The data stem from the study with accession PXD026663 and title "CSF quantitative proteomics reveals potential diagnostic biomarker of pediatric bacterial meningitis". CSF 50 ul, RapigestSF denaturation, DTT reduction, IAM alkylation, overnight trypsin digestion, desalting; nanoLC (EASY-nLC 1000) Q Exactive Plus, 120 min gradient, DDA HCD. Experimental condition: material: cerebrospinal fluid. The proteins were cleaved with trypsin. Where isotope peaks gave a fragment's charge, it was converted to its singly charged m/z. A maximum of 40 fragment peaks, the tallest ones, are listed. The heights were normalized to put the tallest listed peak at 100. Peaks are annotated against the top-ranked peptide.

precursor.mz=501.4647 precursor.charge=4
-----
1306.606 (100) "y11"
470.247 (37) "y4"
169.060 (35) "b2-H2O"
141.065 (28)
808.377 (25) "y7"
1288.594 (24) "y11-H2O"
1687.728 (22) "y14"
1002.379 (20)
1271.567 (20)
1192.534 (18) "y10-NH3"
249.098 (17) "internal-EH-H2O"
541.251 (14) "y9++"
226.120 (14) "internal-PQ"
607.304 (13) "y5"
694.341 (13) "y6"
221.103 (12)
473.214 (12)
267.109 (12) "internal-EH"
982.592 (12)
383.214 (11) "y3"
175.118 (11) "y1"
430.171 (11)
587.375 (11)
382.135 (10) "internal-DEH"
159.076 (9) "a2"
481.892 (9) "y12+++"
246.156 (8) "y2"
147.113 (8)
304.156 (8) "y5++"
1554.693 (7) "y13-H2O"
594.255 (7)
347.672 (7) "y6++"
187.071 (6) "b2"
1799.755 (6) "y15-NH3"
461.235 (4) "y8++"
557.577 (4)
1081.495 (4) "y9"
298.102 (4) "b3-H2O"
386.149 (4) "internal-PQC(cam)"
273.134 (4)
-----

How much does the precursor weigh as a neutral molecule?
It is 2001.830 Da, since (m/z − 1.00728) × 4 gives that value.

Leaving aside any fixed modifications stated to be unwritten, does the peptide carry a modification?
Yes. What should be reported: carbamidomethylation on C9.

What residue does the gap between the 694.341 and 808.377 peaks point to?
The difference is 114.036, which corresponds to asparagine (N), residue mass 114.043.

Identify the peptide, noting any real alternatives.
EGEDEHPQC(cam)LNSHSHAR - confident, 99%

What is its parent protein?
Leukocyte immunoglobulin-like receptor subfamily A member 3 (LILRA3, Q8N6C8), residues 159 to 175.